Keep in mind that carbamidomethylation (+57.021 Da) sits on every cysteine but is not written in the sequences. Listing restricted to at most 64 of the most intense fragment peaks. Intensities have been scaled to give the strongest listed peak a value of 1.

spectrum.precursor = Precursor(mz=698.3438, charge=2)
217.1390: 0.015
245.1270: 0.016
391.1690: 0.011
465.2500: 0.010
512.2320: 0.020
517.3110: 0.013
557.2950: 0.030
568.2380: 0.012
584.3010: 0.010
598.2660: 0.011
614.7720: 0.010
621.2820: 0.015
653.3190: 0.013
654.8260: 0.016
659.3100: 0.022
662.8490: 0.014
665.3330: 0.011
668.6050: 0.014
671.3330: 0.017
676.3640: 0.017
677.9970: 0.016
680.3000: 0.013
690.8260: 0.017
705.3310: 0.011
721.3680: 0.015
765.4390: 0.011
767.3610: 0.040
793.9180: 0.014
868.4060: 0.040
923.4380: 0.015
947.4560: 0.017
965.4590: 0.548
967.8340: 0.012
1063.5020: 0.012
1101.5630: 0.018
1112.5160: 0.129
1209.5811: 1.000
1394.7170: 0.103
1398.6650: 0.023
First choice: SVPFPTDGYVADK
Assignment confidence: 99%
PTMs: none
Precursor mass error: +0.9 ppm
Precursor neutral mass: 1394.673 Da
Order taken from the database: D7-V10, A11-K13
Marked peaks: 767.36: y7, 868.41: y8, 965.46: y9, 1112.52: y10, 1209.58: y11, 654.83: y12 2+, 1063.50: b10, 947.46: y9-H2O, 245.13: internal-PF

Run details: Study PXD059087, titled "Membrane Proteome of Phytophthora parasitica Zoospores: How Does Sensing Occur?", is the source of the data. The sample comes from Phytophthora nicotianae. Enzyme: trypsin. The mass spectrometer was timsTOF Pro.